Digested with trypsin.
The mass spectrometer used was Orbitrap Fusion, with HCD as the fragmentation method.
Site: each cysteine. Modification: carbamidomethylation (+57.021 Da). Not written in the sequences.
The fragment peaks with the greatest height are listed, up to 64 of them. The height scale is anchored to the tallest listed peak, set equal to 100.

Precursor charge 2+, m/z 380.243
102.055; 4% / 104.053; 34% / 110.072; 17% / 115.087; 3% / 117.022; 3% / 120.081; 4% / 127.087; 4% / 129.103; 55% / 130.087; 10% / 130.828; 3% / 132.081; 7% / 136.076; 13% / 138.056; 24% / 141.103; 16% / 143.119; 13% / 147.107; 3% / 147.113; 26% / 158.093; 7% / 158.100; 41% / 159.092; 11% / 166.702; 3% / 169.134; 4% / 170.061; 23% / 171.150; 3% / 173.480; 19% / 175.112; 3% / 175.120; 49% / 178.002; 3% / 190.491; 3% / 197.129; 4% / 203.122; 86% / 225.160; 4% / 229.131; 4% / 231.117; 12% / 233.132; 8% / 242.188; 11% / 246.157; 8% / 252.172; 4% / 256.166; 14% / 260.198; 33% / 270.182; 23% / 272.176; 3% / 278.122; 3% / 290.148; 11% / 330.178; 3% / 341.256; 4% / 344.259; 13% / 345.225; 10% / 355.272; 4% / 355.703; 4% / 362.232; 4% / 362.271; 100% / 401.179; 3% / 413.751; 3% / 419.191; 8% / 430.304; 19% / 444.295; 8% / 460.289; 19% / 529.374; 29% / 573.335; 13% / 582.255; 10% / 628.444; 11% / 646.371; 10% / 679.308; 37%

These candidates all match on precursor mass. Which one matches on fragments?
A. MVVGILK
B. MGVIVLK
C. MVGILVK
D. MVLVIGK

Result: A, MVVGILK. Matched b and y fragment ions: 6 for A, 3 for B, 4 for C and 4 for D.

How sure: 99%
Assignments: M immonium at 104.053; y(1)-H2O at 129.103; y(1)-NH3 at 130.087; y(1) at 147.113; a(2) at 203.122; b(2) at 231.117; y(2)-H2O at 242.188; internal VVG at 256.166; y(2) at 260.198; internal VGI at 270.182; y(3)-H2O at 355.272; y(4) at 430.304; y(5) at 529.374; y(6) at 628.444